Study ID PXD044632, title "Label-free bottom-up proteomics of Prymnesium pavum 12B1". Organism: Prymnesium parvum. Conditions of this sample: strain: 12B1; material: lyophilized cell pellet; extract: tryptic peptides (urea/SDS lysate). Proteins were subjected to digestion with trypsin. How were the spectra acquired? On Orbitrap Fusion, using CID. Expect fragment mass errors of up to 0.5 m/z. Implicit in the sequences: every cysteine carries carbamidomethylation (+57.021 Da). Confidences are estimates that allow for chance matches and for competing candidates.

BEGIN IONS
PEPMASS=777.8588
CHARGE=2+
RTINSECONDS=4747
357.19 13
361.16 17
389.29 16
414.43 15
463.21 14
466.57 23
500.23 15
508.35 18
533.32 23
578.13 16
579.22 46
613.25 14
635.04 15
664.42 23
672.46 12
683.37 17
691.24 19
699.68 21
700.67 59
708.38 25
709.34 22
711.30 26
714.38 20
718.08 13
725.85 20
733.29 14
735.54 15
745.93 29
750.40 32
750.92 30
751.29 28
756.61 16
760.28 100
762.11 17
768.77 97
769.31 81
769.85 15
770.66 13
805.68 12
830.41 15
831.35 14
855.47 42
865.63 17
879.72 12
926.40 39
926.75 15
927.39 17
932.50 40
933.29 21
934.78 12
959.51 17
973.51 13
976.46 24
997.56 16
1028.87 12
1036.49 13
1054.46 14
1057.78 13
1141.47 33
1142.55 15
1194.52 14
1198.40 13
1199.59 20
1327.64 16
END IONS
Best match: LNEGSGAAFEAFGER - 0.99
Calculated monoisotopic mass: 1553.7110 Da
Intensity explained: 37%
Bonds covered: 11 of 14
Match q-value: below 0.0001
Species: Prymnesium parvum
Observed mass: 1553.703 Da
Labelled peaks: 357.19: b(3); 361.16: y(3); 414.43: b(4); 508.35: y(4); 579.22: y(5); 664.42: y(13)^2+; 683.37: b(8)-17; 691.24: y(6)-17; 708.38: y(6); 768.77: precursor-18^2+; 830.41: b(9)-17; 855.47: y(7); 926.40: y(8); 959.51: b(10)-17; 976.46: b(10); 997.56: y(9); 1036.49: y(10)-18; 1054.46: y(10); 1141.47: y(11); 1142.55: y(11) 13C; 1194.52: b(12); 1198.40: y(12); 1327.64: y(13)